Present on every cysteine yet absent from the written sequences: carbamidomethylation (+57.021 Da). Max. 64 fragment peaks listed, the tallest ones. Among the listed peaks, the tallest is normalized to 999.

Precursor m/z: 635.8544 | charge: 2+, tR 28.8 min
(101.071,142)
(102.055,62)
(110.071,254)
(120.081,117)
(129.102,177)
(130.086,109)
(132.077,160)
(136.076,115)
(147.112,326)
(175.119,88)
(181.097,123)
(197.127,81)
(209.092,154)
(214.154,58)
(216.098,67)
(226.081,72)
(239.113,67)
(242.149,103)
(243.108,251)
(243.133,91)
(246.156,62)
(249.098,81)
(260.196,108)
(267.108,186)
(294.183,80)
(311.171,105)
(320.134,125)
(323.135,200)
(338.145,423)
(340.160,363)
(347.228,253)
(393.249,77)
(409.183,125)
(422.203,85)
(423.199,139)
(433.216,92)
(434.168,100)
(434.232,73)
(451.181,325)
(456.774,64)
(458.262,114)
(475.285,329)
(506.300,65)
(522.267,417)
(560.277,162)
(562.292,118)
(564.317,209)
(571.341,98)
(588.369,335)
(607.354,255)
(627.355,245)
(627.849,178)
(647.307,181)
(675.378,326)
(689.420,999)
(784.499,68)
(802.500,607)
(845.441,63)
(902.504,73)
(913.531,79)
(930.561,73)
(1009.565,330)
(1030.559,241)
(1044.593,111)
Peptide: EPNQLTIQSIK (near certain)
Modifications: none
Molecular formula: C55H95N15O19
Precursor error: +1.1 ppm
Bonds covered: 9 of 10
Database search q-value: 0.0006
Precursor neutral mass: 1269.694 Da
Marked peaks:
m/z 101.071: immonium Q
m/z 102.055: a1
m/z 129.102: y1-H2O
m/z 130.086: y1-NH3
m/z 147.112: y1
m/z 209.092: b2-H2O
m/z 260.196: y2
m/z 323.135: b3-H2O
m/z 340.160: internal PNQ
m/z 347.228: y3
m/z 456.774: y8-H2O 2+
m/z 458.262: y4-NH3
m/z 475.285: y4
m/z 588.369: y5
m/z 689.420: y6
m/z 784.499: y7-H2O
m/z 802.500: y7
m/z 913.531: y8-NH3
m/z 930.561: y8
m/z 1044.593: y9

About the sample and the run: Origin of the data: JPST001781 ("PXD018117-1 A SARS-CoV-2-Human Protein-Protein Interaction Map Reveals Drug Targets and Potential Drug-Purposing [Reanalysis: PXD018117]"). Affinity-purification mass spectrometry was used to map physical interactions between 26 SARS-CoV-2 proteins, used as baits, and human host proteins in cultured human cells, to find druggable host factors. The enzyme used for digestion was trypsin. Acquisition was done on Q Exactive Plus.